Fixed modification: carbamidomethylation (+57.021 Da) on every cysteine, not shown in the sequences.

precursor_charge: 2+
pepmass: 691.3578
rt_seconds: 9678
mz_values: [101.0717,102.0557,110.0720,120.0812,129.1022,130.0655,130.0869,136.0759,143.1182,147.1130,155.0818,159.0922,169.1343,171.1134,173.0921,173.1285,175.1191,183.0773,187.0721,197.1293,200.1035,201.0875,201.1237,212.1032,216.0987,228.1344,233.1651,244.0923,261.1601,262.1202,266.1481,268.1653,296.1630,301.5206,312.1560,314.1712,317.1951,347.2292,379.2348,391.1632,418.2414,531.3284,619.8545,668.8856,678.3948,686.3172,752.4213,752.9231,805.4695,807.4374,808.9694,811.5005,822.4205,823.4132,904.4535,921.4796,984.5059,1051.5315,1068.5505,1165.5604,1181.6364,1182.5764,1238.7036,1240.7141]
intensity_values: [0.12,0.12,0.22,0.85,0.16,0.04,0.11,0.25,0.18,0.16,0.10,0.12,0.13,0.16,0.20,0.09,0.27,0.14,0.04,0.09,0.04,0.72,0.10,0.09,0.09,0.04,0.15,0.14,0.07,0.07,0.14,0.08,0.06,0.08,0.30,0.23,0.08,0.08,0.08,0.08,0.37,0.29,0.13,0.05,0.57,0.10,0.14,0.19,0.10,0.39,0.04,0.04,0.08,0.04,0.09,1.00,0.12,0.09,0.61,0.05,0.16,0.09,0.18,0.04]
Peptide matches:
* EALFNEFITAAR [confident]
Modified residues: none
Molecular formula: C63H96N16O19
Bond coverage: 9 of 11
Neutral mass: 1380.701 Da
Residues whose order the peaks leave open: E1-A2
Marked peaks:
ion	m/z
a1	102.06
immonium F	120.08
a2	173.09
y1	175.12
b2-H2O	183.08
b2	201.09
internal NE-CO	216.10
internal LF-CO	233.17
internal NE	244.09
internal LF	261.16
internal FN	262.12
b3-H2O	296.16
b3	314.17
y3	317.20
internal FNE	391.16
y4	418.24
y5	531.33
y6	678.39
b6-H2O	686.32
y7	807.44
y8-NH3	904.45
y8	921.48
y9-NH3	1051.53
y9	1068.55
y10	1181.64

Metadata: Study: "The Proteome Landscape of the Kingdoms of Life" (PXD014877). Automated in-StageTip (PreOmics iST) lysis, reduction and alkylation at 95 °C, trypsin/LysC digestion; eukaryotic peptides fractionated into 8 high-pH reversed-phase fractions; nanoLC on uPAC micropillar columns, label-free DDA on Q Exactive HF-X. Sample details: organism: Gallus gallus; fraction: high-pH fraction 7. Protease used: trypsin. The method of fragmentation was HCD.